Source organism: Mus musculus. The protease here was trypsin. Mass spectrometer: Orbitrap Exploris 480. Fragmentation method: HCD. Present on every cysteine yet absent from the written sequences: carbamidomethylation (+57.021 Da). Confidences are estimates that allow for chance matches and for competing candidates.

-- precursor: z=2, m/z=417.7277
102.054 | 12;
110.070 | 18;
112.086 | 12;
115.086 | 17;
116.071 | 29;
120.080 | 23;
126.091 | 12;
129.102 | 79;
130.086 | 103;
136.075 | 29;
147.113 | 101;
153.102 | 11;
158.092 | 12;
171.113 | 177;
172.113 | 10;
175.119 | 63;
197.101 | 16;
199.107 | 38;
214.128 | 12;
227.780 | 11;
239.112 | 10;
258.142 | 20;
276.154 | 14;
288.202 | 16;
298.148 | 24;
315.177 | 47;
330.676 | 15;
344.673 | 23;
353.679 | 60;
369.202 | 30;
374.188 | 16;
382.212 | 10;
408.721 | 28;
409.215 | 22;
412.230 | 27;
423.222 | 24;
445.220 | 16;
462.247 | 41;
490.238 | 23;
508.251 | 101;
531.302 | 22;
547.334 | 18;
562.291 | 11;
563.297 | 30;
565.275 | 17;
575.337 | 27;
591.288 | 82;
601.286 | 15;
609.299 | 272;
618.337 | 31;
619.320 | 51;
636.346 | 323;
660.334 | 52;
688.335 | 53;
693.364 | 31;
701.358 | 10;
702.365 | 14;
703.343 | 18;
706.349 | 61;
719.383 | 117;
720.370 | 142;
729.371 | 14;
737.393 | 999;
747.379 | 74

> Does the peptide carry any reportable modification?
No modification to report.

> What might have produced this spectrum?
PTGRFEK 0.95

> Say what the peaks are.
102.054 -> immonium E, 112.086 -> immonium R-NH3, 120.080 -> immonium F, 129.102 -> y1-H2O, 130.086 -> y1-NH3, 147.113 -> y1, 171.113 -> a2, 199.107 -> b2, 214.128 -> internal GR, 258.142 -> y2-H2O, 276.154 -> y2, 315.177 -> internal TGR, 344.673 -> b6^2+, 369.202 -> y6^2+, 408.721 -> parent-H2O^2+, 409.215 -> parent-NH3^2+, 412.230 -> b4, 423.222 -> y3, 462.247 -> internal TGRF, 490.238 -> internal GRFE, 562.291 -> y4-NH3, 618.337 -> y5-H2O, 619.320 -> y5-NH3, 636.346 -> y5, 688.335 -> b6, 719.383 -> y6-H2O, 720.370 -> y6-NH3, 737.393 -> y6

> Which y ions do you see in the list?
y1, y2, y3, y5 and y6.

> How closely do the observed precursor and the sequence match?
The error is +1.6 ppm relative to the theoretical m/z of 417.7271.

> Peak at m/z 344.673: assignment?
The identity of the m/z 344.673 peak is b6^2+: the first 6 residues (PTGRFE), charge 2+.

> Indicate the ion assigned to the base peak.
m/z: 737.393 | Ion: y6 | Description: the last 6 residues (TGRFEK), charge 1+